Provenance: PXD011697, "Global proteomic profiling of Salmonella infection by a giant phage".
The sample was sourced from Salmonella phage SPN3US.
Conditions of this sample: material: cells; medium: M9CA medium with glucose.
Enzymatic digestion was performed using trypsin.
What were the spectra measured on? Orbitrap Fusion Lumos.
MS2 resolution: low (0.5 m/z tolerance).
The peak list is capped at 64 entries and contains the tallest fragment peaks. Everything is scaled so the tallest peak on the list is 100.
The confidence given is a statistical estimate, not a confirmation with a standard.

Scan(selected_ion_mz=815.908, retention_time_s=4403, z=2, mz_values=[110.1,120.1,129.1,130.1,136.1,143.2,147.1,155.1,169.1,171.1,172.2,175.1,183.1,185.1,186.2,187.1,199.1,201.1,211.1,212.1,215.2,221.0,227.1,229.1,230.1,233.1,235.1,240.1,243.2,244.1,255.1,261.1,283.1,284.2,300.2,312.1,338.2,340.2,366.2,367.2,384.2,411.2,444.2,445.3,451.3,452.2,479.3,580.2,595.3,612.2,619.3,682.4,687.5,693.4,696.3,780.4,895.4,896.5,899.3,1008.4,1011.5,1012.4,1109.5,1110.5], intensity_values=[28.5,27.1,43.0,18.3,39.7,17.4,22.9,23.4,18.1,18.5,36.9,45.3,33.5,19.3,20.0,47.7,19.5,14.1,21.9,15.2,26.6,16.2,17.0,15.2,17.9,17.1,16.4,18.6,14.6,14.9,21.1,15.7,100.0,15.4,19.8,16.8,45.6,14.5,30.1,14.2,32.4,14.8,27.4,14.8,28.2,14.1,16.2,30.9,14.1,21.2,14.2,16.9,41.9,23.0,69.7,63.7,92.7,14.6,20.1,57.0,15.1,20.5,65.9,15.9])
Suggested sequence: [-17.0265]-QQPGQTLDSIEIYR
Estimated probability: 0.99
Modified residues: cyclisation to pyroglutamate on the N-terminus; Formula: C71H111N19O25; Calculated monoisotopic mass: 1629.7999 Da; Backbone bonds with an ion: 11 of 13; Measured neutral mass: 1629.801 Da; Order not fixed by the main ion series: Q1-Q2, P3-G4
Fragment ions: 175.1: y1 | 338.2: y2 | 451.3: y3 | 580.2: y4 | 693.4: y5 | 780.4: y6 | 895.4: y7 | 1008.4: y8 | 1109.5: y9 | 619.3: y10 2+ | 696.3: y12 2+ | 240.1: b2 | 366.2: a4 | 595.3: a6 | 136.1: Y immonium | 896.5: y7 M+1 | 1110.5: y9 M+1